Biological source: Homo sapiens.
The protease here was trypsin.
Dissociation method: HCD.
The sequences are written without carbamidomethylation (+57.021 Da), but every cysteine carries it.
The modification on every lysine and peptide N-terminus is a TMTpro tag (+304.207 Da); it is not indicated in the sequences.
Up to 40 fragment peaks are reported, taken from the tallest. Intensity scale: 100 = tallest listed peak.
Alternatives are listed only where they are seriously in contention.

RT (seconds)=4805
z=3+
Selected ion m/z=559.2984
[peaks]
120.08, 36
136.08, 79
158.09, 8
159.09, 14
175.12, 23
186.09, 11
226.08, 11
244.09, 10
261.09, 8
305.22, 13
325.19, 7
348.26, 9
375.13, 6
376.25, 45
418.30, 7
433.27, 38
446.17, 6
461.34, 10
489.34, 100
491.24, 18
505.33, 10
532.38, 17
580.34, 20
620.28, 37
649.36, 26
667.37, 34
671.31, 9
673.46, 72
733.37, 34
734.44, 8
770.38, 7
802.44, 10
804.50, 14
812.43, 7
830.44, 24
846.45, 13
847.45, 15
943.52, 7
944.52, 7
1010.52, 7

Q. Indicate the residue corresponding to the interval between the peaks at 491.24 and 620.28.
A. The gap is 129.04, which matches glutamate (E), residue mass 129.04.

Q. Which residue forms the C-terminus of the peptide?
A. Arginine, written R.

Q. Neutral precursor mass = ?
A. Using (m/z − 1.00728) × 3, the mass is 1674.873 Da.

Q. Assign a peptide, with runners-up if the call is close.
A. QFSYLIENMAR
Confidence: 99%

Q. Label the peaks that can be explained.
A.
  120.08 imm(F)
  136.08 imm(Y)
  158.09 y1-17
  175.12 y1
  226.08 internal EN-18
  244.09 internal EN
  305.22 intact tag
  375.13 internal ENM
  433.27 b1
  446.17 internal ENMA
  491.24 y4
  580.34 b2
  620.28 y5
  649.36 b3-18
  667.37 b3
  733.37 y6
  802.44 a4
  812.43 b4-18
  830.44 b4
  846.45 y7
  943.52 b5
  944.52 b5+i

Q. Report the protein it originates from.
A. Small ribosomal subunit protein uS2m (MRPS2, Q9Y399), residues 150 to 160.